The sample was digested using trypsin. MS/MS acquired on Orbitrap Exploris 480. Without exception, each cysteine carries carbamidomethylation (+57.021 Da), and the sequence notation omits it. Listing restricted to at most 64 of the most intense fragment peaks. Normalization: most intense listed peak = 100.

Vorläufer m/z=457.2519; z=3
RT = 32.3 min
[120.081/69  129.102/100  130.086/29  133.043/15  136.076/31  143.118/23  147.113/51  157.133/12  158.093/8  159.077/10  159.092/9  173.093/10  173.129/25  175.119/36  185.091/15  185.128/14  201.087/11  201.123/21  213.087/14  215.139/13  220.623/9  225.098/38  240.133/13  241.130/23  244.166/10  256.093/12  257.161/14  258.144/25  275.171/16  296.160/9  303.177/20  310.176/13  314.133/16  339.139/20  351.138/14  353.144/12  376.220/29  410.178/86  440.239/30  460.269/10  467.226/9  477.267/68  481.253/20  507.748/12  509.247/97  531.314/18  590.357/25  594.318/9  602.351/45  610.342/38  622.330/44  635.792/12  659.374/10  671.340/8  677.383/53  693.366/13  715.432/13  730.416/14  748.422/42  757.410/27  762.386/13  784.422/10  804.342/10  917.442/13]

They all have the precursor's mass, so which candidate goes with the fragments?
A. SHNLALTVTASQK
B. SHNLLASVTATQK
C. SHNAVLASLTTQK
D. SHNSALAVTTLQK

Final answer: C, SHNAVLASLTTQK. The b and y ion matches total 4 for A, 5 for B, 13 for C and 5 for D.

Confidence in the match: 0.99
Assignments: 147.113 (y1); 275.171 (y2); 376.220 (y3); 477.267 (y4); 590.357 (y5); 677.383 (y6); 748.422 (y7); 225.098 (b2); 339.139 (b3); 410.178 (b4); 509.247 (b5); 622.330 (b6); 693.366 (b7); 129.102 (y1-H2O); 130.086 (y1-NH3); 257.161 (y2-H2O); 258.144 (y2-NH3); 659.374 (y6-H2O); 730.416 (y7-H2O); 762.386 (b8-H2O); 481.253 (a5); 157.133 (int. LA-CO); 159.077 (int. AS); 173.129 (int. SL-CO); 185.128 (int. LA); 201.123 (int. SL); 215.139 (int. LT)